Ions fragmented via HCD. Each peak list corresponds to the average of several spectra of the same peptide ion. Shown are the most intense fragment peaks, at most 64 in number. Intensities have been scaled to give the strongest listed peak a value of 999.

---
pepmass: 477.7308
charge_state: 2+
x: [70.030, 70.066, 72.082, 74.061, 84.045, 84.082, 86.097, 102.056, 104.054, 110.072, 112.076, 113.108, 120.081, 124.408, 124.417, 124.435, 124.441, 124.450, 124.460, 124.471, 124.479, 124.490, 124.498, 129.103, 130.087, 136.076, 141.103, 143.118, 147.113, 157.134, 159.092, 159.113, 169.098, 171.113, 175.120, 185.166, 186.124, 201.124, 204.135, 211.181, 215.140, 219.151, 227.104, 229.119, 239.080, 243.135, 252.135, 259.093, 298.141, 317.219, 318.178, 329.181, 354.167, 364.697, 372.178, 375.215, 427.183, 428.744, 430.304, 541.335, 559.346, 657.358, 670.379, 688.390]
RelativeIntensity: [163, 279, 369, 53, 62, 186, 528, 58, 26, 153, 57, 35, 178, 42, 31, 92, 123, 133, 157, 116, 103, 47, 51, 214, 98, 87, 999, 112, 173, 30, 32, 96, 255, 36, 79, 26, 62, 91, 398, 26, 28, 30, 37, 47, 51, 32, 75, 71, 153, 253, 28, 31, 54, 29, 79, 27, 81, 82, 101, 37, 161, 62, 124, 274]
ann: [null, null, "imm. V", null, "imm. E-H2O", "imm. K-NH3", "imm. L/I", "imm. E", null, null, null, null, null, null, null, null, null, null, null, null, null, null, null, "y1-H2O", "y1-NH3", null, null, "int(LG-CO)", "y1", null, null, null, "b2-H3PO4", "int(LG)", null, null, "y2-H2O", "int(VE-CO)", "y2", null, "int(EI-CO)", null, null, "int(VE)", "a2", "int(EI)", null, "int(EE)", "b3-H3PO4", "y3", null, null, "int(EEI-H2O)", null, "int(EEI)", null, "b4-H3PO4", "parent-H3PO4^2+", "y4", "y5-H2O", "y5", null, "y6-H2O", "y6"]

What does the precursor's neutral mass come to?
(m/z − 1.00728) × 2 = 953.447 Da.

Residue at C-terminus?
Lysine, K.

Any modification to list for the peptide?
Yes, the peptide has phosphorylation on S1.

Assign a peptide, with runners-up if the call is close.
- S(ph)VEEILGK (confidence 99%)

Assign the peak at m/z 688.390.
m/z 688.390: y6, the last 6 residues (EEILGK), charge 1+.

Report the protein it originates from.
Small ribosomal subunit protein uS5 (rpsE, P0A7W1), residues 160 to 167.

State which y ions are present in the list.
y1, y2, y3, y4, y5 and y6.